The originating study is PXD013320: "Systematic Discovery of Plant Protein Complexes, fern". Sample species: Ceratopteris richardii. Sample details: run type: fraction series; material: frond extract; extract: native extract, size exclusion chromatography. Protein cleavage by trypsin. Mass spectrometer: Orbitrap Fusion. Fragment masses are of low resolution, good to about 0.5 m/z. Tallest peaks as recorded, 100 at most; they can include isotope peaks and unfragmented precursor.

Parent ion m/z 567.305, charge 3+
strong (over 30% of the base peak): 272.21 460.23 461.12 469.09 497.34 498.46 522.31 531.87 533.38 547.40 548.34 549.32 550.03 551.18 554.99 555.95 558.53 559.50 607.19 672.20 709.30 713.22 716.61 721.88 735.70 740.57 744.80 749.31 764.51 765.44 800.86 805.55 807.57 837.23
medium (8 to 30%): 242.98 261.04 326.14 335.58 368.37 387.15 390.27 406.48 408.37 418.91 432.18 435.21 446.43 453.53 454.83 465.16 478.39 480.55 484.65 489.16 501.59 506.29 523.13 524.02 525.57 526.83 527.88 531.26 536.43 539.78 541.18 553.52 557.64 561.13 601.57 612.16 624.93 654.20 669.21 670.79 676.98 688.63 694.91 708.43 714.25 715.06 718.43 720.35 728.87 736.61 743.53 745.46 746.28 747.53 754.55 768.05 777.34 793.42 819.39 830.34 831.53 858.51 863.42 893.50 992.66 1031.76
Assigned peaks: 261.04 = y3 +GGK | 460.23 = y5 +AQ | 607.19 = y6 +F | 708.43 = y7 +T | 837.23 = y8 +E | 469.09 = y9²⁺ +V | 525.57 = y10²⁺ +I | 694.91 = y13²⁺ +DHS | 744.80 = y14²⁺ +V | 800.86 = y15²⁺ +L | 764.51 = b7 | 863.42 = b8 +V | 432.18 = b8²⁺ | 992.66 = b9 +E | 547.40 = b10²⁺ +T | 720.35 = b13²⁺ +FAQ | 749.31 = b14²⁺ +G | 777.34 = b15²⁺ +G | 765.44 = b7 isotope
Call: VLVDHSIVETFAQGGK
Match confidence: 0.99
PTMs: none | Formula: C76H122N20O24 | Monoisotopic mass: 1698.8941 Da | Share of listed intensity explained: 24% | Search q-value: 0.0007 | From protein: Beta-fructofuranosidase (KP509_02G019500, A0A8T2VF53) | Residues: 523-538 | Species: Ceratopteris richardii | Order taken from the database: D4-S6, A12-Q13